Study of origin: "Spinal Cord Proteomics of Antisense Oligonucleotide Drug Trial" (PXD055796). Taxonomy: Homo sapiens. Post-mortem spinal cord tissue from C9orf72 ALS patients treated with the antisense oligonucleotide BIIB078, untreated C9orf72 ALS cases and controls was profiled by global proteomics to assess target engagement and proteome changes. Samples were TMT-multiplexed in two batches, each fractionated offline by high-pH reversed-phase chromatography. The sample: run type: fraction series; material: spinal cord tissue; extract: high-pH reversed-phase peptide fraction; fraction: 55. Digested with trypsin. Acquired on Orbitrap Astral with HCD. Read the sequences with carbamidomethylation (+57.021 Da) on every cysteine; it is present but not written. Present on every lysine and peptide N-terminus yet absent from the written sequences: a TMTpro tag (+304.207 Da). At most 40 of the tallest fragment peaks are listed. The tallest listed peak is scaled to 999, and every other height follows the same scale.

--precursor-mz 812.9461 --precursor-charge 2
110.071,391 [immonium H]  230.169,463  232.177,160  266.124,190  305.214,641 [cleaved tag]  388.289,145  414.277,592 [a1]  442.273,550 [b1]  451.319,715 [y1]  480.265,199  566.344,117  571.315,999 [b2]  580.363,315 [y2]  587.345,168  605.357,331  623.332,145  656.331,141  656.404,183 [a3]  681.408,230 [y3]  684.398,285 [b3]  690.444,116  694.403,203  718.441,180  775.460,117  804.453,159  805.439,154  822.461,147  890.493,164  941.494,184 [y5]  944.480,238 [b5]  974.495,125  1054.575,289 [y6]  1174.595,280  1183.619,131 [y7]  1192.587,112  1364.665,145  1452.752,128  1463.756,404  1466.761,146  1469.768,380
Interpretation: HEIEMTEK, 99%
Mods: only the fixed ones; Calculated mass: 1623.8787 Da; Intensity explained: 53%; Bonds covered: 6 of 7; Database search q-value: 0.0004; Observed mass: 1623.878 Da